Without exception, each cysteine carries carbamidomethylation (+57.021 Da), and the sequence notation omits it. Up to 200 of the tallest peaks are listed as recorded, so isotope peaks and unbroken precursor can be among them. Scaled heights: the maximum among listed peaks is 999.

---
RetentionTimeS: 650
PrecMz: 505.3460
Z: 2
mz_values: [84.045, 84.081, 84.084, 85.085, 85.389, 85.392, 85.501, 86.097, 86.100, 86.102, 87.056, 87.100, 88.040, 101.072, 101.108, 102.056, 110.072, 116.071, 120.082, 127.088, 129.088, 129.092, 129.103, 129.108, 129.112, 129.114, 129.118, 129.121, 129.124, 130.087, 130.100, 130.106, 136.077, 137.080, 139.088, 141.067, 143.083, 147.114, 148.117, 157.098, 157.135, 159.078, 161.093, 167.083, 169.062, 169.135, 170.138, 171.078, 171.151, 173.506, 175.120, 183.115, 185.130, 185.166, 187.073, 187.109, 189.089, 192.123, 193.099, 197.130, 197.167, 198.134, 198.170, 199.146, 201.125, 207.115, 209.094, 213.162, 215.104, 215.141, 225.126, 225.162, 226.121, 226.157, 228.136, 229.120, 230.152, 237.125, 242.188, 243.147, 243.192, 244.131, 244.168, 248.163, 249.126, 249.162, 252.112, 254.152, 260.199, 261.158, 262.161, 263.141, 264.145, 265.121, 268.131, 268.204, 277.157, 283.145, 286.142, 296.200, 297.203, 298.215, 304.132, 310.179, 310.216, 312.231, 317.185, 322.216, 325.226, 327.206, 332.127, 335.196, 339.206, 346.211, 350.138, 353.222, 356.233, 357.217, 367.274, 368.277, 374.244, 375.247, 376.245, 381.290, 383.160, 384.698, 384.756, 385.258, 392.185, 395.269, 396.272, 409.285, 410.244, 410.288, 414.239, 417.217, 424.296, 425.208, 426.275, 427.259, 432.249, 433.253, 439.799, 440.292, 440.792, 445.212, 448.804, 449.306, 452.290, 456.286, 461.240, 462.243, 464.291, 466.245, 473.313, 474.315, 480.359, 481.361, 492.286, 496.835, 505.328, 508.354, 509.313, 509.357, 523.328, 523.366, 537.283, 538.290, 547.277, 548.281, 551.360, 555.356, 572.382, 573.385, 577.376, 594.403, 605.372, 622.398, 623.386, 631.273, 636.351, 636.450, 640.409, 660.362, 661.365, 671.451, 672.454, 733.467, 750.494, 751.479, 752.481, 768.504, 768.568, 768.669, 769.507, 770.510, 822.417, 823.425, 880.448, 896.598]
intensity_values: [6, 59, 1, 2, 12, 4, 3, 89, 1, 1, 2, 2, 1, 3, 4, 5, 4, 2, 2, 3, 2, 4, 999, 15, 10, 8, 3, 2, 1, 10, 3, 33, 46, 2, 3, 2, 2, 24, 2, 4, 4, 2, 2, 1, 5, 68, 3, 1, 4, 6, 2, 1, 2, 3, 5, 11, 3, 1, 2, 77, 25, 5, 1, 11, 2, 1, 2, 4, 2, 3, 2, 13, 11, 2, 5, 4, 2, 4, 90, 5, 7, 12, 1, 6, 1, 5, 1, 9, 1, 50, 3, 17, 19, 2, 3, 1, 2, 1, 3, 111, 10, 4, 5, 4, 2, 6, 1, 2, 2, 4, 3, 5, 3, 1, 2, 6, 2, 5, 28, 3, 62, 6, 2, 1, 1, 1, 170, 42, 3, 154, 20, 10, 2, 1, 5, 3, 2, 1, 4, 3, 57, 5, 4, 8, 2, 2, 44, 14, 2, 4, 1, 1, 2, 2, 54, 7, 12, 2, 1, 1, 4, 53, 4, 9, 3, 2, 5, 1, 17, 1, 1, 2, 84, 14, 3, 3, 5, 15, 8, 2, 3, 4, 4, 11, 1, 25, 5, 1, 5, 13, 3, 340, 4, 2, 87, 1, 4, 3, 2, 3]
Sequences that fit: {"IKPVVVINK": "99%"}
Mods: none | Calculated monoisotopic mass: 1008.6696 Da | Precursor mass error: +7.8 ppm | Matched intensity: 77% | Cleavages seen: 8 of 8 | Protein: Elongation factor 2 (EFT1, P32324) | Taxon: Saccharomyces cerevisiae
Fragment assignments:
imm K-NH3	84.081
imm K-NH3 M+1	85.085
imm L/I	86.097
imm N	87.056
imm K	101.108
y1-H2O+	129.103
y1-NH3+	130.087
y1+	147.114
y1+ M+1	148.117
b2-NH3+	225.162
b2+	242.188
y2-H2O+	243.147
b2+ M+1	243.192
y2-NH3+	244.131
y2+	261.158
y2+ M+1	262.161
int(PVV)	296.200
int(PVV) M+1	297.203
int(VVV)	298.215
b6-NH3++	310.216
int(VVI)	312.231
b3-NH3+	322.216
int(KPV)	325.226
int(VIN)	327.206
y3-H2O+	356.233
y3-NH3+	357.217
y3+	374.244
y3+ M+1	375.247
y7-NH3++	376.245
y7++	384.756
y7++ M+1	385.258
int(PVVV)	395.269
int(PVVV) M+1	396.272
int(KPVV)	424.296
int(VVIN)	426.275
y8-NH3++	440.292
y8-NH3++ M+1	440.792
y8++	448.804
y8++ M+1	449.306
y4-NH3+	456.286
y4+	473.313
y4+ M+1	474.315
precursor-NH3++	496.835
int(PVVVI)	508.354
int(PVVVI) M+1	509.357
y5-NH3+	555.356
y5+	572.382
y5+ M+1	573.385
int(PVVVIN)	622.398
b6+	636.450
y6+	671.451
y6+ M+1	672.454
y7-NH3+	751.479
y7-NH3+ M+1	752.481
y7+	768.504
y7+ M+1	769.507
y7+ M+2	770.510
y8+	896.598

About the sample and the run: Sample: Saccharomyces cerevisiae. The sample: method: nano C18 LC, Orbitrap Fusion DDA, label-free. Protein cleavage by trypsin. Note that fragmentation was by HCD.